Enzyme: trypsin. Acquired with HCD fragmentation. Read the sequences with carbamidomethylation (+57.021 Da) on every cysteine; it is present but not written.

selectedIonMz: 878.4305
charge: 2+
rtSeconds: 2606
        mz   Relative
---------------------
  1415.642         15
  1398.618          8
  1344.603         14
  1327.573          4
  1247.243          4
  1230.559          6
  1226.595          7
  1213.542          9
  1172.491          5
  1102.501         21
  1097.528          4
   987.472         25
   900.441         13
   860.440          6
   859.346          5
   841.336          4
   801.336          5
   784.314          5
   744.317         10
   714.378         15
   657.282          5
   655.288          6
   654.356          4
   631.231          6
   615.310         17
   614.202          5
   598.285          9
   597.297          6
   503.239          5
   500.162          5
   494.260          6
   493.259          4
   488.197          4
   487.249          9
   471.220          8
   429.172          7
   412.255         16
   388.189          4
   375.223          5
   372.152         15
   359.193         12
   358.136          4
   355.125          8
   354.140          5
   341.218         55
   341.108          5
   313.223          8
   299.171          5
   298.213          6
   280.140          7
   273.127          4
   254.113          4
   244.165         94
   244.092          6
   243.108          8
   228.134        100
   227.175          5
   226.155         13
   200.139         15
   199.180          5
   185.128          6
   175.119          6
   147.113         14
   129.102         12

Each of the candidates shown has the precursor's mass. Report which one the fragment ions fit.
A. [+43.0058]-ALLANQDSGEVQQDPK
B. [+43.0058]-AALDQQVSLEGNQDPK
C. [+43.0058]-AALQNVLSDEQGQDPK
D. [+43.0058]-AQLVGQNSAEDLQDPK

Option A: [+43.0058]-ALLANQDSGEVQQDPK. In terms of matched b and y ions, the counts are 16 for A, 7 for B, 5 for C and 5 for D.

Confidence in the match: 99%
Marked peaks:
- 147.113: y1
- 244.165: y2
- 359.193: y3
- 487.249: y4
- 615.310: y5
- 714.378: y6
- 900.441: y8
- 987.472: y9
- 1102.501: y10
- 1230.559: y11
- 1344.603: y12
- 1415.642: y13
- 228.134: b2
- 341.218: b3
- 412.255: b4
- 654.356: b6
- 129.102: y1-H2O
- 226.155: y2-H2O
- 597.297: y5-H2O
- 598.285: y5-NH3
- 1213.542: y11-NH3
- 1327.573: y12-NH3
- 1398.618: y13-NH3
- 200.139: a2
- 313.223: a3
- 185.128: internal-LA
- 199.180: internal-LL-CO
- 227.175: internal-LL
- 243.108: internal-NQ
- 244.092: internal-QD
- 298.213: internal-LLA
- 299.171: internal-LAN
- 358.136: internal-NQD
- 372.152: internal-QQD
- 429.172: internal-ANQD
- 471.220: internal-VQQD